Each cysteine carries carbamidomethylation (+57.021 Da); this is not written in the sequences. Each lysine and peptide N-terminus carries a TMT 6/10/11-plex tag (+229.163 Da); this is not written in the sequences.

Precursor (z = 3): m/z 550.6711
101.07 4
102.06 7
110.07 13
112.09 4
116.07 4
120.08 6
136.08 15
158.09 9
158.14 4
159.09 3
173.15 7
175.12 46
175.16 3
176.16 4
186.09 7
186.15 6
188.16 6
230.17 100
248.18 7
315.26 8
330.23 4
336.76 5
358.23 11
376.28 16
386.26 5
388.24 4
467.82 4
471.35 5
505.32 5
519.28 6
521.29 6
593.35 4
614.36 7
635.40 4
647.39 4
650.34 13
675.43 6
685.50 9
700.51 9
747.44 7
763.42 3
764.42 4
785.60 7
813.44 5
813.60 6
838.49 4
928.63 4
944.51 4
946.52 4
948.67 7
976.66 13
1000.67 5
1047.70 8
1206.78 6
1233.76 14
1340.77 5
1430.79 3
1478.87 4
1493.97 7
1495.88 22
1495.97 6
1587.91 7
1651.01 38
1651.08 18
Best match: QYELLKLER, probability 99%
Mods: only the fixed ones | Molecular formula: C70[13C]8H130N16[15N]2O20 | Monoisotopic mass: 1648.9918 Da | Error: -0.2 ppm | Explained intensity: 41% | Cleavages seen: 6 of 8 | Residues whose order the peaks leave open: L5-K6, L7-E8
Peak labels:
mz,ion
175.12,y1
1000.67,y6
358.23,b1
521.29,b2
650.34,b3
763.42,b4
1233.76,b6
158.09,y1-NH3
330.23,a1
519.28,internal-YELL
101.07,imm(Q)
102.06,imm(E)
112.09,imm(R-NH3)
136.08,imm(Y)
230.17,cleaved tag

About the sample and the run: In terms of species, the sample is from Homo sapiens. Recorded for this sample: strain: iPSC line with NKX2-1 GFP and SFTPC tdTomato reporters; material: iPSC-derived alveolar epithelial type 2 cells; genotype: doxycycline-inducible KRAS G12D in AAVS1; extract: whole proteome; tmt mix: doxycycline vs vehicle. Digestion: trypsin. Tandem mass spectra were obtained on Q Exactive HF-X. The peak lists were processed by MaxQuant, which moves fragments of known charge to their 1+ m/z.